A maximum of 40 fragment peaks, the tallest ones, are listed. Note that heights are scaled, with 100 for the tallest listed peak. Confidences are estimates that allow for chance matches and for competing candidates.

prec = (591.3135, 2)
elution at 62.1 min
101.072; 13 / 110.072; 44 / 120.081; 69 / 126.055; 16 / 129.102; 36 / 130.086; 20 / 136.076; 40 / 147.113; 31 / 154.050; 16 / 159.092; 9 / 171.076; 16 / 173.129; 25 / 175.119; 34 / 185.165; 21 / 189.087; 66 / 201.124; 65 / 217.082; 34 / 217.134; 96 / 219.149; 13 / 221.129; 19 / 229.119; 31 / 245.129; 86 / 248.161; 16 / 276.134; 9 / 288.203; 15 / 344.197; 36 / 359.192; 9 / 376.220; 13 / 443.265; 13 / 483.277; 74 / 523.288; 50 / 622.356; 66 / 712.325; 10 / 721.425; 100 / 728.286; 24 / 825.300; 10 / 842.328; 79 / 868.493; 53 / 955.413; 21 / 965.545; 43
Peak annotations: 101.072 [immonium Q]; 120.081 [immonium F]; 129.102 [y1-H2O]; 130.086 [y1-NH3]; 147.113 [y1]; 189.087 [a2]; 217.082 [b2]; 217.134 [internal PF-CO]; 245.129 [internal PF]; 248.161 [y2]; 276.134 [internal FQ]; 344.197 [internal PFV]; 359.192 [y3-NH3]; 376.220 [y3]; 443.265 [internal PFVV]; 483.277 [y8^2+]; 523.288 [y4]; 622.356 [y5]; 721.425 [y6]; 868.493 [y7]; 965.545 [y8]
ID: SEPFVVFQTK
Est. probability: 0.99
Other possibilities: nothing close
Formula: C56H84N12O16
Monoisotopic mass: 1180.6128 Da
Bonds covered: 8 of 9
Protein: Transmembrane protein 132E (TMEM132E, Q6IEE7)
Protein positions: 76-85
Precursor neutral mass: 1180.612 Da
Stretches of unproven order: S1-E2

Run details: This one is from Homo sapiens. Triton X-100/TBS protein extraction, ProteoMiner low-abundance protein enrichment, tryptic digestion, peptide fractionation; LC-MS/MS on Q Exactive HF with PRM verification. Experimental condition: material: kidney tissue; method: LC-MS/MS, Q Exactive HF. Proteins were subjected to digestion with trypsin. Which fragmentation method? HCD.